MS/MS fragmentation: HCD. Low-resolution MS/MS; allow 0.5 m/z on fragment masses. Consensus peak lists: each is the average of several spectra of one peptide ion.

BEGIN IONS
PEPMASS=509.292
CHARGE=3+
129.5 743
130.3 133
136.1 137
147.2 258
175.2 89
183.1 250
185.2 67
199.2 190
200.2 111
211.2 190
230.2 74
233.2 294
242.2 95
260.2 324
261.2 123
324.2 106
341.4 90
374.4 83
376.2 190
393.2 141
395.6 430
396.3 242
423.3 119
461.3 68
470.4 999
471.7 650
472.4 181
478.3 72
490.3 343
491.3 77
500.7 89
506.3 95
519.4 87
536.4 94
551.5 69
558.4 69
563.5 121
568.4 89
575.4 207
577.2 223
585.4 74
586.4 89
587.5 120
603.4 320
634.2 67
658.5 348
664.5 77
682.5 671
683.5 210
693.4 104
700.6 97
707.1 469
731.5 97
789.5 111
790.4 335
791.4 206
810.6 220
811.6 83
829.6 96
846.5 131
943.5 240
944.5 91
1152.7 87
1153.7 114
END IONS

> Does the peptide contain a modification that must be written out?
The answer is no.

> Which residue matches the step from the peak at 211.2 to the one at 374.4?
Measured gap 163.2 versus residue mass 163.1: a match to tyrosine (Y).

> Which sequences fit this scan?
LPYDNIKPDPILK
ID confidence: 99%

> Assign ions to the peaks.
imm. Y 136.1 | y1 147.2 | a2 183.1 | b2 211.2 | y2-H2O 242.2 | y2 260.2 | b3 374.4 | a4 461.3 | y4 470.4 | y9++ 519.4 | a5 575.4 | y10++ 577.2 | y5 585.4 | b5 603.4 | b11++ 634.2 | y11++ 658.5 | y6-H2O 664.5 | y6 682.5 | y6 isotope 683.5 | y12++ 707.1 | y7 810.6 | y7 isotope 811.6 | y10 1152.7 | b10 1153.7